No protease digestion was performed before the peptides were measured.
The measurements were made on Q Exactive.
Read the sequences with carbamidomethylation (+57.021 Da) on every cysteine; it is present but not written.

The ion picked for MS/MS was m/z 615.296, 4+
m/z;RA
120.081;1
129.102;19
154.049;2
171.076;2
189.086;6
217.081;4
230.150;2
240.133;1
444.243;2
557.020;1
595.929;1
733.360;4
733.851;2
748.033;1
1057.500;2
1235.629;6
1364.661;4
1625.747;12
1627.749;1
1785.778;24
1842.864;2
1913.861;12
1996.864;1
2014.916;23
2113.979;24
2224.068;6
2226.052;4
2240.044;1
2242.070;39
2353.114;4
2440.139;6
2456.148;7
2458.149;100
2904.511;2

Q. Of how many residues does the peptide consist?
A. The peptide has 20 residues.

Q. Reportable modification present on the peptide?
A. No modifications to list.

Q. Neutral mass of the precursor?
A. It comes to 2457.155 Da, via (m/z − 1.00728) × 4.

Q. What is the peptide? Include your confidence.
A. SEKVTKCCTESLVNRRPCFS (prob. 99%)

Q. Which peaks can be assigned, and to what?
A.
  2458.149 parent
  2242.070 y18
  1785.778 y14
  2113.979 y17
  2014.916 y16
  1913.861 y15
  1625.747 y13
  189.086 a2
  1235.629 y10
  2224.068 y18-H2O
  2353.114 b19
  733.360 y12^2
  1364.661 y11
  217.081 b2
  444.243 b4
  230.150 internal-TK
  1057.500 y17^2
  120.081 F immonium
  595.929 y14^3
  748.033 y18^3